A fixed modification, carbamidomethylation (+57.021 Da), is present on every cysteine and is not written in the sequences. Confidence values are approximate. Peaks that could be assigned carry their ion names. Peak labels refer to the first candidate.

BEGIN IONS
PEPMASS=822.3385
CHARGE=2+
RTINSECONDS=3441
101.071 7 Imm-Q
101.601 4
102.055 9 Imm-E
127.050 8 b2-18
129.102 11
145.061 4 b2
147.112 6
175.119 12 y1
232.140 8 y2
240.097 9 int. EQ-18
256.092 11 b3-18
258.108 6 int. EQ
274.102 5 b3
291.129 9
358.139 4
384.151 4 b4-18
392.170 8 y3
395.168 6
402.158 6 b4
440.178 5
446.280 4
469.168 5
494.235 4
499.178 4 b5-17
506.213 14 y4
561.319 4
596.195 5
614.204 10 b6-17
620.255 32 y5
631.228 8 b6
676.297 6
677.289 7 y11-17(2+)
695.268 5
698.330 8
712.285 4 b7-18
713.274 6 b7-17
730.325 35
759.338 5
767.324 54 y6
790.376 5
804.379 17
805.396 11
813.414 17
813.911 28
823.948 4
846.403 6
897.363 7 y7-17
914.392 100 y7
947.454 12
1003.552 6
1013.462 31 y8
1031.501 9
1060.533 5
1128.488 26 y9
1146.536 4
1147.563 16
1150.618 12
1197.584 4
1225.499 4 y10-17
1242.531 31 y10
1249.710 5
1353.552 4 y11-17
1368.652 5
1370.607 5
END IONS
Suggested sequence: GSEQNDVFFNNCGR (fairly confident, 90%)
Modifications: only the fixed ones
Elemental formula: C67H98N22O25S
Calculated monoisotopic mass: 1642.6794 Da
Precursor error: -10.3 ppm
Matched intensity: 60%
Bond coverage: 12 of 13
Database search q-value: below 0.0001
Species: Bacteroides intestinalis
Measured neutral mass: 1642.662 Da

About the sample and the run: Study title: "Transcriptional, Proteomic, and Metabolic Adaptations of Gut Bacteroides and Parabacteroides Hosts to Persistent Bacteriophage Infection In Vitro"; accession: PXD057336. Enzyme used for proteolysis: trypsin. Instrument: Orbitrap Exploris 480 (fragmentation by HCD).